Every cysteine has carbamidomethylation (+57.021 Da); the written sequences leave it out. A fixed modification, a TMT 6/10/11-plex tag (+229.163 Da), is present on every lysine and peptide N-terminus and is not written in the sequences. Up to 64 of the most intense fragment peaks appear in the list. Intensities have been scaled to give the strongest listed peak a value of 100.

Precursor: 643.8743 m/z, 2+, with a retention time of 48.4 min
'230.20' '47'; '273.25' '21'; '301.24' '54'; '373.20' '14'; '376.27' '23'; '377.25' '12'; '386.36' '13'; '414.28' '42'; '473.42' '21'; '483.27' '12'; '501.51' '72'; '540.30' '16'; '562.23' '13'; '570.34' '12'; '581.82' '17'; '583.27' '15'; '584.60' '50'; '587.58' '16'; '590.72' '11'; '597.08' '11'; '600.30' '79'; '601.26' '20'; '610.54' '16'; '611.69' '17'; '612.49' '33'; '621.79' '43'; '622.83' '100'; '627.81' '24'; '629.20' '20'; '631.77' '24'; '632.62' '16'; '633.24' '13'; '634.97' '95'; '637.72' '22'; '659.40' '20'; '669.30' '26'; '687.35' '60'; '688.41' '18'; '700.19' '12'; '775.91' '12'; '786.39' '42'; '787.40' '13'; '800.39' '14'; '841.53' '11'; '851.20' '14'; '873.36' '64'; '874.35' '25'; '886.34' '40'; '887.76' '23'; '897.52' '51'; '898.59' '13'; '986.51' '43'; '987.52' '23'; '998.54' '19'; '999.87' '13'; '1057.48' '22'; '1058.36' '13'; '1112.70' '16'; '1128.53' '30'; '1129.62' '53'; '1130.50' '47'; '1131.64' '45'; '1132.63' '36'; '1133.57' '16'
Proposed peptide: ALSWPITGGR 0.99
Modified residues: only the fixed ones | Chemical formula: C56[13C]4H96N15[15N]O15 | Mass error: -0.4 ppm | Cleavages seen: 7 of 9 | Protein: Lethal(2) giant larvae protein homolog 1 (LLGL1, Q15334) | Organism: Homo sapiens | Observed mass: 1285.734 Da | Termini: one end was not made by the enzyme
Peak labels: 273.25 = a1 | 301.24 = b1 | 373.20 = y4-NH3 | 386.36 = a2 | 414.28 = b2 | 483.27 = b3-H2O | 583.27 = y6-NH3 | 600.30 = y6 | 601.26 = y6 13C | 634.97 = p-H2O^2 | 659.40 = a4 | 669.30 = b4-H2O | 687.35 = b4 | 688.41 = b4 13C | 786.39 = y7 | 787.40 = y7 13C | 873.36 = y8 | 874.35 = y8 13C | 897.52 = b6 | 898.59 = b6 13C | 986.51 = y9 | 987.52 = y9 13C | 998.54 = b7 | 1112.70 = b9

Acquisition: Sample: Homo sapiens. Proteins were subjected to digestion with trypsin. The technique used to fragment the peptides was CID. Expect fragment mass errors of up to 0.5 m/z.